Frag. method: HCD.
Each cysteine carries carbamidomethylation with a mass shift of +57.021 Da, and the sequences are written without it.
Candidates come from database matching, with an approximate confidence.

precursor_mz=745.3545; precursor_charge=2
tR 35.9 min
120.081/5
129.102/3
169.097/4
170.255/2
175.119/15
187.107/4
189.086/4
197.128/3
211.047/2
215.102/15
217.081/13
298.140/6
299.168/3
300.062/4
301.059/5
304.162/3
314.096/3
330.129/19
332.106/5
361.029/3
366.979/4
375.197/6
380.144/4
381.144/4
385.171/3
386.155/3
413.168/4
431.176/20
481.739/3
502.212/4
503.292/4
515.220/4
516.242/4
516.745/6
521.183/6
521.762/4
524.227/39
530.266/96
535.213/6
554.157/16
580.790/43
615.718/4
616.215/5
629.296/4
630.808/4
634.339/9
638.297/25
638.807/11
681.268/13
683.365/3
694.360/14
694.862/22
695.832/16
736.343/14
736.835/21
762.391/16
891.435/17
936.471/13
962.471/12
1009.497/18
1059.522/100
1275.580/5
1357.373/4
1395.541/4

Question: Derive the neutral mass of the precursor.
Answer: Using (m/z − 1.00728) × 2, the mass is 1488.694 Da.

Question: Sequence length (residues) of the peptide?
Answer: The peptide is 13 residues long.

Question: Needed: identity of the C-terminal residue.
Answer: Arginine (R).

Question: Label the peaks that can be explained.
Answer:
175.119: y1
304.162: y2
375.197: y3
503.292: y4
634.339: y5
762.391: y6
891.435: y7
962.471: y8
481.739: y8(2+)
1059.522: y9
530.266: y9(2+)
580.790: y10(2+)
638.297: y11(2+)
215.102: b2
330.129: b3
431.176: b4
629.296: y11-H2O(2+)
413.168: b4-H2O
187.107: a2
736.343: p-H2O(2+)
736.835: p-NH3(2+)
169.097: int. PA
189.086: int. DT-CO
217.081: int. DT
298.140: int. PAE
314.096: int. DDT-H2O
332.106: int. DDT
385.171: int. DTPA

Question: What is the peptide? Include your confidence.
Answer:
1. VDDTPAEQMKAER: 99%

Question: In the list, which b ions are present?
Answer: b2, b3 and b4.

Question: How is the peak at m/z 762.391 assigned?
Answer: What appears at m/z 762.391 is y6, namely the last 6 residues (QMKAER), charge 1+.

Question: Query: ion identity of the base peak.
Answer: mz=1059.522; ion=y9; description=the last 9 residues (PAEQMKAER), charge 1+

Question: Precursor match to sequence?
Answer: m/z (calc) = 745.3512; error = +4.4 ppm.